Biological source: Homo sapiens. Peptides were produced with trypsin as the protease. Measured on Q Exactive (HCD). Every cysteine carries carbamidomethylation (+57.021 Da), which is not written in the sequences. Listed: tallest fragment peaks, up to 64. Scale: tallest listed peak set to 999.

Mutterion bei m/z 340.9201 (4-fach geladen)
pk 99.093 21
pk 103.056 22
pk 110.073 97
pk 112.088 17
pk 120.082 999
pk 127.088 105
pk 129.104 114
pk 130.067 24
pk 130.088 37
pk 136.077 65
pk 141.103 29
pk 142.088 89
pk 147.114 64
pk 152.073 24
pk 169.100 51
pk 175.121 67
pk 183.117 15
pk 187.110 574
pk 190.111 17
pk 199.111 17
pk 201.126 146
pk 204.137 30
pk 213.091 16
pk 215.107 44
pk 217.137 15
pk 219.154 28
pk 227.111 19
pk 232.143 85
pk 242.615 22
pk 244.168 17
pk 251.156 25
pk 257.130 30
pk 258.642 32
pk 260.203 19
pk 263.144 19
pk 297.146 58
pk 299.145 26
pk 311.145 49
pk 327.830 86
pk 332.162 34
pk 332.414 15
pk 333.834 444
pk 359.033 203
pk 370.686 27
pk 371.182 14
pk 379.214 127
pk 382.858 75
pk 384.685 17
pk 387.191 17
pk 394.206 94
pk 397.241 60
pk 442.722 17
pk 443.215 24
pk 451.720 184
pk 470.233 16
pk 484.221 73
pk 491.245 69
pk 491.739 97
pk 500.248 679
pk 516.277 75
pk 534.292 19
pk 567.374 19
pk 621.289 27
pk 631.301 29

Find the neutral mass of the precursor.
1359.651 Da [(m/z − 1.00728) × 4].

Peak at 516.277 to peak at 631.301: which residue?
Observed 115.024, residue mass 115.027, matched to aspartate (D).

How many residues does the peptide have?
It contains 11 residues.

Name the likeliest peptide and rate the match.
  DVFPDRDHFGR, probability 99%

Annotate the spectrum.
110.073: imm. H, 112.088: imm. R-17, 120.082: imm. F, 175.121: y1, 187.110: a2, 190.111: y3^2, 213.091: internal PD, 215.107: b2, 232.143: y2, 258.642: y4^2, 263.144: y6^3, 333.834: y8^3, 379.214: y3, 382.858: y9^3, 394.206: y6^2, 451.720: y7^2, 484.221: internal PDRD, 491.245: y8-18^2, 500.248: y8^2, 516.277: y4, 631.301: y5

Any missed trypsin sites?
1 found, after R6.